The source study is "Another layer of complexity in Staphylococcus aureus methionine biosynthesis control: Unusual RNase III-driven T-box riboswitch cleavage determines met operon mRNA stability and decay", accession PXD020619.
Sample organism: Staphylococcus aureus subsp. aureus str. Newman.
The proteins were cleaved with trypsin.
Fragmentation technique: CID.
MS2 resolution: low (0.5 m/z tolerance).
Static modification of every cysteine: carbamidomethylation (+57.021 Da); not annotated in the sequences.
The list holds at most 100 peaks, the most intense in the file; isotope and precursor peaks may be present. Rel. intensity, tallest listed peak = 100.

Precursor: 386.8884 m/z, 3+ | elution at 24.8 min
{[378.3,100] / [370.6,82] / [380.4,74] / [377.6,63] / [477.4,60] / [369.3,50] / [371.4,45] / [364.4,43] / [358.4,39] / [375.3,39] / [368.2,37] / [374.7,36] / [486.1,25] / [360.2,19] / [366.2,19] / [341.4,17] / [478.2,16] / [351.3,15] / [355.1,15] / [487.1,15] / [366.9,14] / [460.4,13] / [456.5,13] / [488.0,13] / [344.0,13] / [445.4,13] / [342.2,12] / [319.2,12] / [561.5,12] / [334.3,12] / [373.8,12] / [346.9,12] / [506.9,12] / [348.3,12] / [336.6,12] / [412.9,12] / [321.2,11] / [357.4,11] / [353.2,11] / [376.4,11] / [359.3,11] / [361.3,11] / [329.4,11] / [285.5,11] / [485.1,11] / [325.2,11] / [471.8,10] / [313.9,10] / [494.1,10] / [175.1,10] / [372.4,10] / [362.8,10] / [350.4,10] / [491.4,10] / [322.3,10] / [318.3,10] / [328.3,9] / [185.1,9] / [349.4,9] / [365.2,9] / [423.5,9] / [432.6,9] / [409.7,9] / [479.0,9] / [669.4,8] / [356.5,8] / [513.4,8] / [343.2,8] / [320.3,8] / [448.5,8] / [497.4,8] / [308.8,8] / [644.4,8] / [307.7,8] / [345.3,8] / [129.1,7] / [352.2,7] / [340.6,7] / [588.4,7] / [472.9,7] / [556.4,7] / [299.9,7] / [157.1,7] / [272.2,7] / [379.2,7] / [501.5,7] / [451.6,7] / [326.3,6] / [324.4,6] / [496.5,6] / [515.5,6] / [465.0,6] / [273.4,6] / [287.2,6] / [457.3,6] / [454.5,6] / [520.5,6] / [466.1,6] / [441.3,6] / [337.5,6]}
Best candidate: KQNNITAEIK
P(correct): 75%
Close rivals: something else (25%)
Precursor neutral mass: 1157.643 Da
Peak labels: b5^2 = 299.9 | b6^2 = 350.4 | b3-H2O = 353.2 | y4 = 460.4 | b4 = 485.1 | b9^2 or y9-H2O^2 = 506.9